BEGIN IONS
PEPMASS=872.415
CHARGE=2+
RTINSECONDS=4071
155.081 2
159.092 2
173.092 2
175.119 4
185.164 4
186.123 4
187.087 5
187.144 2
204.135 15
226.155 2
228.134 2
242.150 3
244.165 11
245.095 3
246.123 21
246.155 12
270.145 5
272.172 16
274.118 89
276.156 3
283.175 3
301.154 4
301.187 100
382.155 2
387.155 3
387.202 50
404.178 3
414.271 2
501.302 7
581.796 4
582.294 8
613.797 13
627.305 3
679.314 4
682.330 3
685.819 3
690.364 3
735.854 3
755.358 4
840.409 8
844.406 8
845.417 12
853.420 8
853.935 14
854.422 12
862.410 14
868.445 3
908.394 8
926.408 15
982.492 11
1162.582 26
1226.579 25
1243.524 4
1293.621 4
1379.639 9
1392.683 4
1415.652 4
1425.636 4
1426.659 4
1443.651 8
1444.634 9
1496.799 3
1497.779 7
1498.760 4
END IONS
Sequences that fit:
1. SWLMPM(+15.99)HQTDSLPGK, high, 99%
Modifications: oxidation on M6
Bond coverage: 8 of 14
Measured neutral mass: 1742.815 Da
Peak labels:
y2: 204.135
y3: 301.187
y4: 414.271
y5: 501.302
y9: 982.492
y11: 1226.579
y11^2+: 613.797
y12^2+: 679.314
y13^2+: 735.854
b2: 274.118
b3: 387.202
b10: 1243.524
b12: 1443.651
y2-H2O: 186.123
y3-H2O: 283.175
y11-CH4SO: 1162.582
y11-CH4SO^2+: 581.796
y12-CH4SO: 1293.621
b12-CH4SO: 1379.639
b12-H2O: 1425.636
a2: 246.123
p-CH4SO^2+: 840.409
int(PG): 155.081
int(PM(+15.99)): 245.095
int(PM(+15.99)H): 382.155
Imm-W: 159.092

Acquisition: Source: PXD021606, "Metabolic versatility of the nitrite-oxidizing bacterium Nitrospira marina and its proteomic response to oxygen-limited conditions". The sample was obtained from Nitrospira marina Nb-295. Conditions of this sample: strain: Nb-295; material: cells. For digestion, trypsin was used. Measurements were performed with Q Exactive as the instrument.